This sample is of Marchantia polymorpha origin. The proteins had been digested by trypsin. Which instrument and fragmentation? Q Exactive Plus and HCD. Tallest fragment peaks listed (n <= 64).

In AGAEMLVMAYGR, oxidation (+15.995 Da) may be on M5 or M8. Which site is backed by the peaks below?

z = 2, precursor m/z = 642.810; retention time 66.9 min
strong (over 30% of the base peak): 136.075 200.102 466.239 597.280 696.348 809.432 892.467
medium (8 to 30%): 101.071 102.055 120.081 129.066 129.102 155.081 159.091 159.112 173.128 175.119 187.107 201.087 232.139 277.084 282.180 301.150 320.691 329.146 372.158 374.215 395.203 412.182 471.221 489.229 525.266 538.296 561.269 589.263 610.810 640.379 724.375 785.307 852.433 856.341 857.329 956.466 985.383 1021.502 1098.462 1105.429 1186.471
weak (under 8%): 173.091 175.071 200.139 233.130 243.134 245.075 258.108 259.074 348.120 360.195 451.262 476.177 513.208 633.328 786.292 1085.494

When tested against y5 at 597.280, y6 at 696.348 and y7 at 809.432, the placement at M5 holds and the placement at M8 does not. The modification resides on M5; written in full, AGAEM[+15.9949]LVMAYGR.

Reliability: confident, 99%
Peak labels: 597.280 (y5); 696.348 (y6); 809.432 (y7); 136.075 (imm Y); 466.239 (y4); 200.102 (b3); 892.467 (y8-CH4SO); 956.466 (y8); 395.203 (y3); 175.119 (y1); 232.139 (y2); 129.066 (b2); 610.810 (precursor-CH4SO^2); 102.055 (imm E); 329.146 (b4); 201.087 (int(AE)); 525.266 (b6-CH4SO); 277.084 (int(EM[+15.9949])); 101.071 (a2); 561.269 (a6); 412.182 (b5-CH4SO); 301.150 (a4); 589.263 (b6); 476.177 (b5); 173.091 (int(AE-CO)); 259.074 (int(EM[+15.9949]-H2O)); 348.120 (int(AEM[+15.9949])); 258.108 (int(GAE)); 360.195 (int(M[+15.9949]LV))